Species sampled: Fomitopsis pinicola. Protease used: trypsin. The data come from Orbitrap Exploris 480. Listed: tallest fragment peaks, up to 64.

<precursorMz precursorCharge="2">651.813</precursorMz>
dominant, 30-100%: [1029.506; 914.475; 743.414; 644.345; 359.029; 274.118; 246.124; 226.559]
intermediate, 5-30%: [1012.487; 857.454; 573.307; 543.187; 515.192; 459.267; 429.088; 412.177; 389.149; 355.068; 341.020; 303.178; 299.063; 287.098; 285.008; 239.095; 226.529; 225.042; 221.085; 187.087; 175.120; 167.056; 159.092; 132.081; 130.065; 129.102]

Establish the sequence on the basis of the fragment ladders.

The precursor sits at m/z 651.813 with charge 2+, so the neutral mass is 1301.611 Da.

y series (read from the C-terminus; start 19.018, water plus a proton):
y1 175.120: +156.102 = R
y2 303.178: +128.058 = Q
y(n) 459.267: +156.089 = a gap that fits R, or G + V (order open)
y(n) 573.307: +114.040 = N
y(n) 644.345: +71.038 = A
y(n) 743.414: +99.069 = V
y(n) 857.454: +114.040 = N
y(n) 914.475: +57.021 = G
y(n) 1029.506: +115.031 = D
Beyond the last y ion, up to the whole peptide (MH+): 273.11 = a gap that fits C(+57.02) + L/I, or S + W (order open)

b ladder, starting at 1.007 for a proton, read from the N-terminus:
b2 274.118: +273.111 = a gap that fits C(+57.02) + L/I, or S + W (order open)
b3 389.149: +115.031 = D

Putting the steps together: <273.111>DGNVAN<156.089>QR. This is not a full sequence.

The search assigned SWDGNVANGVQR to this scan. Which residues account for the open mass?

SW weighs 273.111, for the gap of 273.111.
GV weighs 156.090, for the gap of 156.089.
Calculated mass 1301.611 Da; observed 1301.611 Da.

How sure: high
Fragment ions:
159.092: imm(W)
175.120: y1
246.124: a2
274.118: b2
287.098: DGN internal
303.178: y2
389.149: b3
459.267: y4
543.187: b5-NH3
573.307: y5
644.345: y6
743.414: y7
857.454: y8
914.475: y9
1012.487: y10-NH3
1029.506: y10